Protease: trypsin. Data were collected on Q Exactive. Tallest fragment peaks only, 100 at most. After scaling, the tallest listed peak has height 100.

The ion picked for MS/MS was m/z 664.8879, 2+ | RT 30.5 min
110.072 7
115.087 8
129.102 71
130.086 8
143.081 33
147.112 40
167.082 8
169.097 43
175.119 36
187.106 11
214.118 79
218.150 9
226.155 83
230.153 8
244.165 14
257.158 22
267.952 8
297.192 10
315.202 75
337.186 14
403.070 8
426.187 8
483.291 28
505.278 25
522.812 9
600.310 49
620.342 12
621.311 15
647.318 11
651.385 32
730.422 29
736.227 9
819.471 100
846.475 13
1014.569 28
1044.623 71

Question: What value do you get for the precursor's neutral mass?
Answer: Evaluating 2 × (m/z − 1.00728) gives 1327.761 Da.

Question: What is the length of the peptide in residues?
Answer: Its length is 15 residues.

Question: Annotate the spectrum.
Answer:
- 147.11: y1
- 218.15: y2
- 315.20: y3
- 483.29: y5
- 651.39: y7
- 819.47: y9
- 1044.62: y11
- 522.81: y11(2+)
- 143.08: b2
- 214.12: b3
- 846.48: b10
- 1014.57: b12
- 129.10: y1-H2O
- 130.09: y1-NH3
- 297.19: y3-H2O
- 115.09: a2
- 169.10: int(AP)
- 226.16: int(PK)
- 337.19: int(PAPA)
- 505.28: int(PAPAPA)

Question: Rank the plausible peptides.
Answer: {"AAAAPKPAPAPAPAK": "very high, 99%"}